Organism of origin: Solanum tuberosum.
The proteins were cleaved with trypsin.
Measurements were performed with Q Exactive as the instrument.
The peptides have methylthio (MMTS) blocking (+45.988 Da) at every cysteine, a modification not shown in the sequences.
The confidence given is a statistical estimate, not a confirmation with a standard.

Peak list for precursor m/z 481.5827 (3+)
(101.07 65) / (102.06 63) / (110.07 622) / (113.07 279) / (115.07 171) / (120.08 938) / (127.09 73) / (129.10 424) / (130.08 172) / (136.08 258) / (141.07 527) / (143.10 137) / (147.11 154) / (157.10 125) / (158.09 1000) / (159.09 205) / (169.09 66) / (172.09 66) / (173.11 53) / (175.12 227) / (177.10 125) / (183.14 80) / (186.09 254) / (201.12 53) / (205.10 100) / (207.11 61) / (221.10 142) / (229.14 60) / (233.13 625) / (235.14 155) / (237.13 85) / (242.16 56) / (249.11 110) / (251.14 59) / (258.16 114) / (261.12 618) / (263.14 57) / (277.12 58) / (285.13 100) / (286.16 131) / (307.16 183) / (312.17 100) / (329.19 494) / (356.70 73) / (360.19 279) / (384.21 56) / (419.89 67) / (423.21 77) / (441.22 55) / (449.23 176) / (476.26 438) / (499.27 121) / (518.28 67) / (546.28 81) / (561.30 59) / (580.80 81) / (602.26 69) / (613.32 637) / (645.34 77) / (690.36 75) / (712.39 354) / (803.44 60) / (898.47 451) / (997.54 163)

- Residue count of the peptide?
  Number of residues: 12.

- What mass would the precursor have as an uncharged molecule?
  1441.726 Da, from (m/z − 1.00728) × 3.

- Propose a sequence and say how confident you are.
  NAPYVWVHFPGR
Reliability: almost certain, 99%
Alternatives: nothing close

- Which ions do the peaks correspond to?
  158.09 -> a2, 120.08 -> F immonium, 613.32 -> y5, 233.13 -> PY-28 internal, 110.07 -> H immonium, 261.12 -> PY internal, 329.19 -> y3, 898.47 -> y7, 476.26 -> y4, 712.39 -> y6, 360.19 -> PYV internal, 136.08 -> Y immonium, 186.09 -> b2, 175.12 -> y1, 159.09 -> W immonium, 307.16 -> y5^2, 997.54 -> y8, 286.16 -> VW internal, 499.27 -> y8^2, 258.16 -> VW-28 internal, 285.13 -> HF internal, 312.17 -> y3-17, 237.13 -> VH internal, 580.80 -> y9^2, 645.34 -> PYVWV internal, 423.21 -> WVH internal, 356.70 -> y6^2, 419.89 -> y10^3, 384.21 -> VHF internal, 441.22 -> y7-17^2